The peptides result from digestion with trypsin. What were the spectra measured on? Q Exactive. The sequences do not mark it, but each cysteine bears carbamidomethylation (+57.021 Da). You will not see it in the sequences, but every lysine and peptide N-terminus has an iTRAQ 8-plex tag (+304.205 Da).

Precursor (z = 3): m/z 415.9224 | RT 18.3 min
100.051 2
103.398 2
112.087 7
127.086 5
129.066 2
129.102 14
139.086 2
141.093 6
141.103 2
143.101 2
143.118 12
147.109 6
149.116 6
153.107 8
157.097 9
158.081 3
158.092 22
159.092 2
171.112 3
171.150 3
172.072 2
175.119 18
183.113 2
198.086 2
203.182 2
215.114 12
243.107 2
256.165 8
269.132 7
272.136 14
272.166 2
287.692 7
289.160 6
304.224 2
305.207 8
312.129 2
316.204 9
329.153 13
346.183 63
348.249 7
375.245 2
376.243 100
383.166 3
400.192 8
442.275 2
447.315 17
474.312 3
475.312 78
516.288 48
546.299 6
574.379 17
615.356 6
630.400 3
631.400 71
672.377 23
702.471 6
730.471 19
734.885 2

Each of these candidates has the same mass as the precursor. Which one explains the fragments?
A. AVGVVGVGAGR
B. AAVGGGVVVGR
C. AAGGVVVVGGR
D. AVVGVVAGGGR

Selected: D, AVVGVVAGGGR.

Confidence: 0.99
Annotation: 175.119 y1, 289.160 y3, 346.183 y4, 516.288 y6, 615.356 y7, 672.377 y8, 376.243 b1, 475.312 b2, 574.379 b3, 631.400 b4, 730.471 b5, 158.092 y1-NH3, 215.114 y2-NH3, 272.136 y3-NH3, 329.153 y4-NH3, 400.192 y5-NH3, 348.249 a1, 447.315 a2, 129.066 int(AG), 129.102 int(VG-CO), 143.118 int(VA-CO), 157.097 int(VG), 171.112 int(VA), 172.072 int(GGG), 243.107 int(AGGG), 256.165 int(VVG), 112.087 immonium R-NH3